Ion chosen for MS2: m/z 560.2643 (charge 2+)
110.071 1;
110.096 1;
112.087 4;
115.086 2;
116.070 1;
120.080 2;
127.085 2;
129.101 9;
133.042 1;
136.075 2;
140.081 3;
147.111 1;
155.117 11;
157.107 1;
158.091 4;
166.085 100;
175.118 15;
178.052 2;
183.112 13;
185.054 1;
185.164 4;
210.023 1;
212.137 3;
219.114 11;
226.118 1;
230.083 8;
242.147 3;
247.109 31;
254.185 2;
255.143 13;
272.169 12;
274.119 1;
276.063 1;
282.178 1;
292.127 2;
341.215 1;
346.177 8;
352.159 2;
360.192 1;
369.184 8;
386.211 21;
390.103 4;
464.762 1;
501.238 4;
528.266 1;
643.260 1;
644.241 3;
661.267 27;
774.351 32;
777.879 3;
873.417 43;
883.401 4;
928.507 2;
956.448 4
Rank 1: VM[Oxidation]VIC[Carbamidomethyl]DNPR (prob. 99%)
PTMs: oxidation on M2 and carbamidomethylation on C5 | Chemical formula: C45H78N14O15S2 | Mass error: -6.4 ppm | Cleavages seen: 7 of 8 | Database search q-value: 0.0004 | Measured neutral mass: 1118.514 Da | Order not fixed by the main ion series: V1-M2
Fragment ions: y1+ (175.118), y2+ (272.169), y3+ (386.211), y4+ (501.238), y5+ (661.267), y6+ (774.351), y7+ (873.417), b2+ (247.109), b3+ (346.177), y1-H2O+ (157.107), y1-NH3+ (158.091), y2-NH3+ (255.143), y3-NH3+ (369.184), y5-H2O+ (643.260), y5-NH3+ (644.241), y8-CH4SO+ (956.448), b2-CH4SO+ (183.112), b3-CH4SO+ (282.178), a2+ (219.114), p-CH4SO++ (528.266), int. IC[Carbamidomethyl] (274.119), int. C[Carbamidomethyl]D (276.063), int. M[Oxidation]VI (360.192), int. C[Carbamidomethyl]DN (390.103), Imm-R-NH3 (112.087), Imm-C(cam) (133.042)

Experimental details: Organism: Streptomyces coelicolor A3(2). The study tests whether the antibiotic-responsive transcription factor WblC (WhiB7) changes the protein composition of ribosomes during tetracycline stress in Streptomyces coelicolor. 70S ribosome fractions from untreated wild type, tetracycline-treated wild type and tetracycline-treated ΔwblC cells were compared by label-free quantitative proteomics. For digestion, trypsin was used. Acquisition: HCD on Q Exactive.